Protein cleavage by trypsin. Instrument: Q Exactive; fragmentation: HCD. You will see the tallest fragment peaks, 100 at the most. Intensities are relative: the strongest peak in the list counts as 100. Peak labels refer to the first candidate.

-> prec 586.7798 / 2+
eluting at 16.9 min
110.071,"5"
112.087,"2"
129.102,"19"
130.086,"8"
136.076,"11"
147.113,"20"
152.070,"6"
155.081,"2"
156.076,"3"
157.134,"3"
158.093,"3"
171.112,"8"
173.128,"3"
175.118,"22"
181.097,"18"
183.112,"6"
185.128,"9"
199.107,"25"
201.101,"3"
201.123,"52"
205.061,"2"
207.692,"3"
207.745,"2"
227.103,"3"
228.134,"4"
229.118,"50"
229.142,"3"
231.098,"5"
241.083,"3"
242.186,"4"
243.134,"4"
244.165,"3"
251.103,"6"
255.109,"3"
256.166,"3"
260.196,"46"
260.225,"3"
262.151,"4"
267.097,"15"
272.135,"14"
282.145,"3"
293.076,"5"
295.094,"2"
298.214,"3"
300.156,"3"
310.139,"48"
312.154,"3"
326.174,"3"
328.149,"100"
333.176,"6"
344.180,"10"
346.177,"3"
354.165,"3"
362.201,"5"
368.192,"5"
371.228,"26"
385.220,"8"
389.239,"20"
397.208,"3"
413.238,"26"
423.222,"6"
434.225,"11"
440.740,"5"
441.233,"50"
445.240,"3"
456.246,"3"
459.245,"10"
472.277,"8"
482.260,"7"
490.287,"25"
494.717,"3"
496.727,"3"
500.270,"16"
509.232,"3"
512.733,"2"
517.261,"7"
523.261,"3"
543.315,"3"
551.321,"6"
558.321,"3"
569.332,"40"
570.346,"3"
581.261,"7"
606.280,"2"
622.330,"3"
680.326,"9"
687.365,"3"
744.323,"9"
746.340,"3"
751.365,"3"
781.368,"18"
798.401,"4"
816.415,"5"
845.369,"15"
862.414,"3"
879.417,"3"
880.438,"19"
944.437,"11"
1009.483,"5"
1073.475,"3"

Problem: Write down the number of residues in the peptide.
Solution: 10 residues in total.

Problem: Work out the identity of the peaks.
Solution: y1 +K 147.11, y3 +GE 333.18, y4 +T 434.23, y5 +M(ox) 581.26, y6 +Y 744.32, y7 +T 845.37, y8 +V 944.44, y9 +E 1073.48, b2 +VE 229.12, y1-H2O 129.10, y1-NH3 130.09, y5-CH4SO 517.26, y6-CH4SO 680.33, y7-CH4SO 781.37, y8-CH4SO 880.44, y9-CH4SO 1009.48, a2 201.12, Imm-Y 136.08

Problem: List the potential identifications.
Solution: VEVTYM(ox)TGEK (confidence 0.99)

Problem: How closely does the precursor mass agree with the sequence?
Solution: That is an error of +1.7 ppm, since the calculated m/z is 586.7788.

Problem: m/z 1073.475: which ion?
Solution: m/z 1073.475 corresponds to y9, i.e. the last 9 residues (EVTYMTGEK), charge 1+.